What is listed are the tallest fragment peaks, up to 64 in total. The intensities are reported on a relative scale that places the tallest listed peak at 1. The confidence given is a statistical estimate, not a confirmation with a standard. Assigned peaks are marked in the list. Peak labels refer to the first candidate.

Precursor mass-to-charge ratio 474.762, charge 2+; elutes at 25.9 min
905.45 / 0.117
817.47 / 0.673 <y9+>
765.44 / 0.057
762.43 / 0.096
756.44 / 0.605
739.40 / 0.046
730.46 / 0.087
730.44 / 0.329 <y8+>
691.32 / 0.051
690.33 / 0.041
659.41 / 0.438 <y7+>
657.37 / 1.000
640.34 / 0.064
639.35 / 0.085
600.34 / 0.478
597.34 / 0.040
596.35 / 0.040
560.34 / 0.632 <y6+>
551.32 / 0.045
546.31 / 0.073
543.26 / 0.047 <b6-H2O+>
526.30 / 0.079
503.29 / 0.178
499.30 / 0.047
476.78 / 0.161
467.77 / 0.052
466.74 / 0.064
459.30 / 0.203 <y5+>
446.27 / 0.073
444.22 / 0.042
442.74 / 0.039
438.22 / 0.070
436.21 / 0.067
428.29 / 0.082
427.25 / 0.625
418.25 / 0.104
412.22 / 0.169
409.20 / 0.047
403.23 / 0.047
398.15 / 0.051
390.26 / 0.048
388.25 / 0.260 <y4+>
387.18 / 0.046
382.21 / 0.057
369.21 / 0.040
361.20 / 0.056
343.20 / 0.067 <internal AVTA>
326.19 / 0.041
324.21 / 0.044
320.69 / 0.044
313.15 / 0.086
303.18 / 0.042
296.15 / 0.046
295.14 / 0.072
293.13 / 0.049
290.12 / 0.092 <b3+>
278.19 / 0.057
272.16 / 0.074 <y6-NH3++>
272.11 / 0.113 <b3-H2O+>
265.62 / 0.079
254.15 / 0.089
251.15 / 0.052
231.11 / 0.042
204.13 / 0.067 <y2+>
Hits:
  MSAVTAIAGK - confident, 99%
Chemical formula: C40H73N11O13S
Matched intensity: 34%
Cleavages seen: 7 of 9
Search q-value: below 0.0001
Precursor neutral mass: 947.509 Da
Order not fixed by the main ion series: I7-A8, G9-K10

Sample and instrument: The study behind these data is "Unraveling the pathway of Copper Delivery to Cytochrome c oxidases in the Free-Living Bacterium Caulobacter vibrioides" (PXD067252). The sample analysed here came from Caulobacter vibrioides NA1000. Washed cell pellets lysed by pressure disruption with 0.01% SDS; FASP with DTT/iodoacetamide and overnight trypsin digestion; nanoElute C18 25 cm nano-LC coupled to timsTOF Pro, DDA-PASEF, Mascot search. enzyme=trypsin. Instrument used: timsTOF Pro.